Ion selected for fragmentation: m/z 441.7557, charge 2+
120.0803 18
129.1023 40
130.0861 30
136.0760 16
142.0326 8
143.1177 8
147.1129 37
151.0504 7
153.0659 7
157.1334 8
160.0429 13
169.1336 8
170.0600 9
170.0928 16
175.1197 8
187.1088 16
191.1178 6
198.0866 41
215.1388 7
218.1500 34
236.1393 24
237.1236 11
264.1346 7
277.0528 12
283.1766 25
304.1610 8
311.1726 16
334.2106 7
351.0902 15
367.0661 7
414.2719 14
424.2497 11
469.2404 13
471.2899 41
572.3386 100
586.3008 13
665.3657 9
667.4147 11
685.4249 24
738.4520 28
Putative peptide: GS[Dehydrated]AITGPVAK, 0.60
Observed mass: 881.497 Da
Explained peaks: y1-H2O at 129.1023 | y1-NH3 at 130.0861 | y1 at 147.1129 | a3 at 170.0928 | b3 at 198.0866 | IT internal at 215.1388 | y2 at 218.1500 | a4 at 283.1766 | b4 at 311.1726 | y7-H2O^2 at 334.2106 | y4 at 414.2719 | b6 at 469.2404 | y5 at 471.2899 | y6 at 572.3386 | b8 at 665.3657 | y7-H2O at 667.4147 | y7 at 685.4249 | y8-H2O at 738.4520

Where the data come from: The sample was prepared from Homo sapiens. Sample details: strain: HEK293T; material: cell lysate immunoprecipitate; genotype: overexpression of tagged ZMYND8, ubiquitin and SPOP. Protein digestion was performed with trypsin. Mass spectrometer used: LTQ Orbitrap Elite. The peak lists were processed by MaxQuant, which moves fragments of known charge to their 1+ m/z.